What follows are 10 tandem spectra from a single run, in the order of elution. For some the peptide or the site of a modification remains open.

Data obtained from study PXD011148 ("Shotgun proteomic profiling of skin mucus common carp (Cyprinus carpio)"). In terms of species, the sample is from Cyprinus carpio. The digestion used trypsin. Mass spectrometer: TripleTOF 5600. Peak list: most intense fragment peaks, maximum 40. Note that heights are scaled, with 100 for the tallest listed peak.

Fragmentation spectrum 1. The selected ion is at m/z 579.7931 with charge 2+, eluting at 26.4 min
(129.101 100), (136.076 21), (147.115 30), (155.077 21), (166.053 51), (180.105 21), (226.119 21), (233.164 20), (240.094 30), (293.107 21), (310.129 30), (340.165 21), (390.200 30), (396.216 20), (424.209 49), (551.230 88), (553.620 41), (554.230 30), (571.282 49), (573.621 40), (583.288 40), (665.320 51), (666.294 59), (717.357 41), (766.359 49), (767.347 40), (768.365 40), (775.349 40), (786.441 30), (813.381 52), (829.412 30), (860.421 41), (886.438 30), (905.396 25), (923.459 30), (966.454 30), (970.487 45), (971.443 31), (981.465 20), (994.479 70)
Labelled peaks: none made
Candidates: none found

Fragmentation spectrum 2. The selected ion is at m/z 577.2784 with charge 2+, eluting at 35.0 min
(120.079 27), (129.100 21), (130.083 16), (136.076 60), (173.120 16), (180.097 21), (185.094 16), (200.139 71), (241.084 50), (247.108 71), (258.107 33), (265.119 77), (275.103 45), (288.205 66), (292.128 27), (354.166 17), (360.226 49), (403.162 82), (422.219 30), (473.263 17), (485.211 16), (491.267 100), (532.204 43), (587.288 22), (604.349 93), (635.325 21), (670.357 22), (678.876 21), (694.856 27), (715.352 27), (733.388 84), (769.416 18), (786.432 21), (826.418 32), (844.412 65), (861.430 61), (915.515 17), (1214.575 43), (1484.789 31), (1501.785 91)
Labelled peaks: none made
Candidates: unassigned

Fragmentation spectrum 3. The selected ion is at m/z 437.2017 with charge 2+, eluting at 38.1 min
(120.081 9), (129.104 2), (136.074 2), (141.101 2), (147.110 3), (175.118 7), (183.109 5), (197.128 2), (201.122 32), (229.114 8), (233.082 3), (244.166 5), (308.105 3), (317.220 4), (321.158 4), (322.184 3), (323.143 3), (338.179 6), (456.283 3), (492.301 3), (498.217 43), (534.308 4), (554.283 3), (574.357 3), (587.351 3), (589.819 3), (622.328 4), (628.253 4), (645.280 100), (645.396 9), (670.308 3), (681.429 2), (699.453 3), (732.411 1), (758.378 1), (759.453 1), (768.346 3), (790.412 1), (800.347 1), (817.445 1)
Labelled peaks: none made
Candidates: unassigned

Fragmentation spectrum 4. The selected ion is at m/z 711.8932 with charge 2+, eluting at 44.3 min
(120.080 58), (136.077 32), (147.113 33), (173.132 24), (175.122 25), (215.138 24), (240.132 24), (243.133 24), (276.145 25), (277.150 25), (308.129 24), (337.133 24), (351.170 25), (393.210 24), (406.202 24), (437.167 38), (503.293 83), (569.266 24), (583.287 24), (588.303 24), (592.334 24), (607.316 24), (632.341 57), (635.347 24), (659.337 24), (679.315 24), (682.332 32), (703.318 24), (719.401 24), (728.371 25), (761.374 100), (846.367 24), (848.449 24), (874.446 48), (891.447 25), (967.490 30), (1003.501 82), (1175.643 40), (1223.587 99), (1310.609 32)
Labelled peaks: none made
Candidates: no reliable match

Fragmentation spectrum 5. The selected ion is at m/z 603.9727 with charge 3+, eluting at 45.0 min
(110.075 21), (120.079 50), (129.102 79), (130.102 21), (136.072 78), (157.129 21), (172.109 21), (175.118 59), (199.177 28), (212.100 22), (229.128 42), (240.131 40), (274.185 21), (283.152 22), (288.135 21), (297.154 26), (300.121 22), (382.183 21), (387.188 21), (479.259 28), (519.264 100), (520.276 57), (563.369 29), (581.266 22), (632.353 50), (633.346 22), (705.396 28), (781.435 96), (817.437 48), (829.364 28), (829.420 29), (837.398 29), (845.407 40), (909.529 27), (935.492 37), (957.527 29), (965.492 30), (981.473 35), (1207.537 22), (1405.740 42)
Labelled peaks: none made
Candidates: not identified

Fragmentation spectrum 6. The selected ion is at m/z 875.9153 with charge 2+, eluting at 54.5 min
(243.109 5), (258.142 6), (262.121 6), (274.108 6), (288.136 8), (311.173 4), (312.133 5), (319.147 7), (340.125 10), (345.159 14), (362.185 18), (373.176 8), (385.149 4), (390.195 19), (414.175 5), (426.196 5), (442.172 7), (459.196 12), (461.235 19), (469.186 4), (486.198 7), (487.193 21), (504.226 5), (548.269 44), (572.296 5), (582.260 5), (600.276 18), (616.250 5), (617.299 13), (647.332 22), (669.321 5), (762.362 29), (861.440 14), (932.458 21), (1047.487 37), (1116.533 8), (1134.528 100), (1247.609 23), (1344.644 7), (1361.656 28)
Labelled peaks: none made
Candidates: unknown

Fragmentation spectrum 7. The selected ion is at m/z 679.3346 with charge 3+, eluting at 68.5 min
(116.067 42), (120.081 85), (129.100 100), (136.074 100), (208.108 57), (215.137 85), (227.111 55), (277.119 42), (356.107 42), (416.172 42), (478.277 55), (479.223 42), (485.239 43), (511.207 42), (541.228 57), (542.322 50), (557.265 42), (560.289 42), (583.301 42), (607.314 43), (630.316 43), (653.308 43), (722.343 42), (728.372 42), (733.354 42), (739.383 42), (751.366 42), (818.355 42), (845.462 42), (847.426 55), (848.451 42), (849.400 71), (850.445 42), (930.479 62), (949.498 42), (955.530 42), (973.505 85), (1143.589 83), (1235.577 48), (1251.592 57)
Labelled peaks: none made
Candidates: no reliable match

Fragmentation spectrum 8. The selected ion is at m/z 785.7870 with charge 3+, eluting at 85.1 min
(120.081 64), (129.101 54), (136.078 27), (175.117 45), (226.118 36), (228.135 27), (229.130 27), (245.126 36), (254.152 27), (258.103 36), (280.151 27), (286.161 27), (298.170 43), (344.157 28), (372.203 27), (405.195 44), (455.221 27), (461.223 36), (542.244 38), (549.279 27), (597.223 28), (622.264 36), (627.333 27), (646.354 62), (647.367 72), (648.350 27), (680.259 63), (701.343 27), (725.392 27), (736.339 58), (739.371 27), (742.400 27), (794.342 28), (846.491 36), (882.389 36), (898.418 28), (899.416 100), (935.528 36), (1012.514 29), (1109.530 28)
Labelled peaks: none made
Candidates: unknown

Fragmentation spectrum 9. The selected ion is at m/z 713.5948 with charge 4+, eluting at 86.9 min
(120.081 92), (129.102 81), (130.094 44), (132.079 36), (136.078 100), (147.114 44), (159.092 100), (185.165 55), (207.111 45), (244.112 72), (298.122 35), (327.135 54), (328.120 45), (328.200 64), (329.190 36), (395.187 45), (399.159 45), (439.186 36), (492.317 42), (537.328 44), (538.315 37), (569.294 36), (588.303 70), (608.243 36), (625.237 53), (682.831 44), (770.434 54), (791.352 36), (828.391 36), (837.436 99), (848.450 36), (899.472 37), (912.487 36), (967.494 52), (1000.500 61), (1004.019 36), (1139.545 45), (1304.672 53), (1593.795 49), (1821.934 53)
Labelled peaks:
  120.081 imm F
  129.102 y1-H2O
  147.114 y1
  159.092 imm W
  244.112 b2
  492.317 y4
  770.434 y6
  899.472 y7
Candidates:
1) WGAEESVSDSPFKKGEAFEMFFVVK [0.60]
2) none of these [0.40]

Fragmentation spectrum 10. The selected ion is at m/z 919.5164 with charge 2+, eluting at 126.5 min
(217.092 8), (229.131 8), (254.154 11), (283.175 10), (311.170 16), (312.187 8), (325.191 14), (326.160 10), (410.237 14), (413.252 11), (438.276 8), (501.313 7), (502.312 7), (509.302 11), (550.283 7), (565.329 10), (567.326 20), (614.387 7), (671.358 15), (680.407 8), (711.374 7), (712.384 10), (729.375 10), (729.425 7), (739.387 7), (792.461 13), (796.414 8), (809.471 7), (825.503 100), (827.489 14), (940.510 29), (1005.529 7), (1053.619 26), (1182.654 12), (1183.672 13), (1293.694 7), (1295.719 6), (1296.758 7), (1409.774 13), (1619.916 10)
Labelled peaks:
  739.387 b15 2+
  809.471 b8
Candidates:
1) VGRPAQTVSAEARPGLTK [0.50]
2) none of these [0.50]